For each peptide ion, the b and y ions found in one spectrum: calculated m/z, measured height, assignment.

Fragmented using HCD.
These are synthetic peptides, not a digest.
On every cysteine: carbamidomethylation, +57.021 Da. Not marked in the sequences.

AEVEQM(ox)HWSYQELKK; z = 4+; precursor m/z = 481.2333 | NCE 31
147.113 ... 33 <y1>
194.650 ... 2 <y3²⁺>
201.087 ... 100 <b2>
275.208 ... 22 <y2>
300.155 ... 4 <b3>
323.200 ... 3 <y5²⁺>
388.292 ... 19 <y3>
404.732 ... 7 <y6²⁺>
421.179 ... 3 <b7²⁺>
448.248 ... 7 <y7²⁺>
498.578 ... 3 <y11³⁺>
517.334 ... 24 <y4>
541.287 ... 10 <y8²⁺>
541.593 ... 2 <y12³⁺>
574.615 ... 20 <y13³⁺>
609.817 ... 23 <y9²⁺>
645.393 ... 21 <y5>
683.335 ... 27 <y10²⁺>
747.364 ... 19 <y11²⁺>
808.456 ... 18 <y6>
811.885 ... 59 <y12²⁺>
895.488 ... 29 <y7>
1081.568 ... 19 <y8>
1218.627 ... 4 <y9>

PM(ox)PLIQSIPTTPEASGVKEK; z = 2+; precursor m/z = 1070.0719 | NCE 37
245.095 ... 100 <b2>
342.148 ... 5 <b3>
404.250 ... 15 <y3>
455.232 ... 25 <b4>
503.319 ... 4 <y4>
560.340 ... 12 <y5>
568.316 ... 9 <b5>
647.372 ... 12 <y6>
696.375 ... 5 <b6>
718.409 ... 15 <y7>
944.505 ... 38 <y9>
1045.552 ... 8 <y10>
1243.653 ... 70 <y12>
1356.737 ... 5 <y13>
1443.769 ... 11 <y14>

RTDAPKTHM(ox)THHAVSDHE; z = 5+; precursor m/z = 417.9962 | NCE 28
148.060 ... 18 <y1>
258.156 ... 5 <b2>
285.119 ... 30 <y2>
293.627 ... 3 <y5²⁺>
303.163 ... 5 <b8³⁺>
352.175 ... 4 <b9³⁺>
373.183 ... 100 <b3>
393.833 ... 3 <y10³⁺>
397.675 ... 22 <y7²⁺>
400.146 ... 6 <y3>
431.544 ... 11 <b11³⁺>
444.220 ... 30 <b4>
454.241 ... 18 <b8²⁺>
466.204 ... 5 <y8²⁺>
477.230 ... 13 <b12³⁺>
487.178 ... 57 <y4>
500.909 ... 5 <b13³⁺>
515.900 ... 5 <y13³⁺>
516.728 ... 5 <y9²⁺>
548.251 ... 12 <y14³⁺>
586.247 ... 25 <y5>
590.246 ... 7 <y10²⁺>
601.285 ... 6 <b16³⁺>
646.812 ... 13 <b11²⁺>
657.284 ... 21 <y6>
794.343 ... 6 <y7>

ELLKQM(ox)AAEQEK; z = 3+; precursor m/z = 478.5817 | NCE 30
147.113 ... 17 <y1>
243.134 ... 8 <b2>
276.155 ... 14 <y2>
302.650 ... 3 <y5²⁺>
404.214 ... 15 <y3>
411.687 ... 2 <y7²⁺>
451.244 ... 70 <b8²⁺>
475.716 ... 9 <y8²⁺>
533.257 ... 47 <y4>
539.763 ... 100 <y9²⁺>
596.306 ... 70 <y10²⁺>
604.294 ... 74 <y5>
644.316 ... 1 <b11²⁺>
652.848 ... 5 <y11²⁺>
675.331 ... 52 <y6>
822.366 ... 13 <y7>
950.425 ... 14 <y8>